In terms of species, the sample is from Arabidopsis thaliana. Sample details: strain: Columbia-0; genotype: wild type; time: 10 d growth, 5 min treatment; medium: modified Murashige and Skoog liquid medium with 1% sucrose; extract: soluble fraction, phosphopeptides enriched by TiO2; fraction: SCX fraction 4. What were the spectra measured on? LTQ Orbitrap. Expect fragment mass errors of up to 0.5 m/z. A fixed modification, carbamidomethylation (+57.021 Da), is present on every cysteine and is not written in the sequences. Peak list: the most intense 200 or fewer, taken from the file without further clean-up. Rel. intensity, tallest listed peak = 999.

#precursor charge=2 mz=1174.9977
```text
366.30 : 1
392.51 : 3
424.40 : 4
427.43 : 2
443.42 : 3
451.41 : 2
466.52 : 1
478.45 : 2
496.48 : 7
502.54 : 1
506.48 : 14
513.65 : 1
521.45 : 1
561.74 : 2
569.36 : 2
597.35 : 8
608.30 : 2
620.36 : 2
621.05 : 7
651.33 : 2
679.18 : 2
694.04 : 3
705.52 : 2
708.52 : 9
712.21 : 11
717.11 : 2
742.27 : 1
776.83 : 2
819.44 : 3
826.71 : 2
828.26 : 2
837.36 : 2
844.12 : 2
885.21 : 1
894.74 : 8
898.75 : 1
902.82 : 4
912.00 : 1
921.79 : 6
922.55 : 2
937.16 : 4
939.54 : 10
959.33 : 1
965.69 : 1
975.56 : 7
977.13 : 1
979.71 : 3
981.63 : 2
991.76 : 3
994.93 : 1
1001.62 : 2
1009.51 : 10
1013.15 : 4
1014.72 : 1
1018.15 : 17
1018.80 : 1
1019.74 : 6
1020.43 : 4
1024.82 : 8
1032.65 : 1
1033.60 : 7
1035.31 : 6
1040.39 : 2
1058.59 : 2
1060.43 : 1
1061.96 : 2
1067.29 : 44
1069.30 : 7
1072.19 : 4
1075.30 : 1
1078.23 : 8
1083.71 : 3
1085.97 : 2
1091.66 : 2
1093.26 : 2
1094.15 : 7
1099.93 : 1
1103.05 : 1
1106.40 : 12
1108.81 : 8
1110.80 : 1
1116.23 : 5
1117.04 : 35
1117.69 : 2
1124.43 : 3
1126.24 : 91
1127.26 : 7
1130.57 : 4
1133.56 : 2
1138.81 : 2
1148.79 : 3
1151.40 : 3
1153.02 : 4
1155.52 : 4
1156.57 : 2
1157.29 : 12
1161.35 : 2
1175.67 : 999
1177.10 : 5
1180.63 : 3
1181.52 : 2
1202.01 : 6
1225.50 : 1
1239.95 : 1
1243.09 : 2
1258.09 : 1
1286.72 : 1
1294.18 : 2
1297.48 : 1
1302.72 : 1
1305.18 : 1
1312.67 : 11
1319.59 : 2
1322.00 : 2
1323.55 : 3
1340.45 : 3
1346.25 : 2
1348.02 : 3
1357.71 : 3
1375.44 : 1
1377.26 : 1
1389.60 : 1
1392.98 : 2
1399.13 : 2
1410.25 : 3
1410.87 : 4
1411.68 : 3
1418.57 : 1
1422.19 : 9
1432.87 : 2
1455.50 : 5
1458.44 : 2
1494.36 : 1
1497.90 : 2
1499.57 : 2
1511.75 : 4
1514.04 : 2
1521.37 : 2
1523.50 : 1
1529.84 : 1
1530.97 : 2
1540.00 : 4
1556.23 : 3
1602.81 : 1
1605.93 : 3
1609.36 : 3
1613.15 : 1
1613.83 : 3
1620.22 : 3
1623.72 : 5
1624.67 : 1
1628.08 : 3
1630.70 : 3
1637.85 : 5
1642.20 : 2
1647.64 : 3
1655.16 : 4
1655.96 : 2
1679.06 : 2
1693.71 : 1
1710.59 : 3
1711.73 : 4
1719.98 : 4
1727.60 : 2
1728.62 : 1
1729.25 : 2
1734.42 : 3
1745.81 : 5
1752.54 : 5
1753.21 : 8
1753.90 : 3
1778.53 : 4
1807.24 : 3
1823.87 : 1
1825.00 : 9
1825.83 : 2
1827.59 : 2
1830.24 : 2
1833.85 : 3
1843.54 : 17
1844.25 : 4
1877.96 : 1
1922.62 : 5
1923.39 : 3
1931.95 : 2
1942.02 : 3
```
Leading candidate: TDPIGLDNLS[Phospho]M[Oxidation]SDGESDPVYK
Assignment confidence: 85%
Not ruled out: TDPIGLDNLSM[Oxidation]S[Phospho]DGESDPVYK (confidence 15%)
Modifications: phosphorylation on S10 and oxidation on M11
Elemental formula: C95H150N23O42PS
Calculated monoisotopic mass: 2347.9767 Da
Precursor error: +1.8 ppm
Matched intensity: 18%
Taxon: Arabidopsis thaliana
Identified fragments, assuming the first: 1126.24 [prec-H3PO4++], 1067.29 [y19++], 1843.54 [b17], 1018.15 [y19-H3PO4++], 506.48 [y4], 1106.40 [b10], 1312.67 [y12-H3PO4], 712.21 [b7], 1009.51 [y9], 939.54 [b9], 708.52 [y6], 1825.00 [y17-H3PO4], 597.35 [b6], 894.74 [y8], 1745.81 [b17-H3PO4], 1455.50 [b13], 1623.72 [b15-H2O], 1711.73 [b16-NH3], 1155.52 [b11-H3PO4], 1340.45 [b12], 1357.71 [b13-H3PO4], 1323.55 [b12-NH3], 1630.70 [b16-H3PO4], 1942.02 [b19-H3PO4], 569.36 [a6], 1825.83 [y17-H3PO4 isotope], 427.43 [b4], 1156.57 [b11-H3PO4 isotope], 1624.67 [b15-H2O isotope]